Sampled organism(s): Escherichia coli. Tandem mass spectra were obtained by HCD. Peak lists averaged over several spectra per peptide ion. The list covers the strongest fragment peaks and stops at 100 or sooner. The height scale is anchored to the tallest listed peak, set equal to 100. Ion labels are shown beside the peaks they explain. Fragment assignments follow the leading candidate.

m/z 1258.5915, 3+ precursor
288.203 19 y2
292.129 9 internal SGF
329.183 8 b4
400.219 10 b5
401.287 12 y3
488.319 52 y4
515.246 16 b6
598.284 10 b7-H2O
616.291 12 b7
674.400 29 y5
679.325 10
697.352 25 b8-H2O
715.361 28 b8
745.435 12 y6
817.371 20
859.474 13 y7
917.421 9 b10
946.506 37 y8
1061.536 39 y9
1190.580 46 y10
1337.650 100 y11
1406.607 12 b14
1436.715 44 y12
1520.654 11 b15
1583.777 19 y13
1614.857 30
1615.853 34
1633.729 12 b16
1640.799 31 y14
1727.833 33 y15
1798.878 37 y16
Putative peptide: TGGLADTVSDC[Carbamidomethyl]SLENLADGVASGFVFEDSNAWSLLR [high]
Modifications: carbamidomethylation on C11
Elemental formula: C162H249N43O59S
Share of listed intensity explained: 88%
Bonds covered: 24 of 35
Order not fixed by the main ion series: T1-L4, S9-D10, C11-E14, A17-V20, L35-R36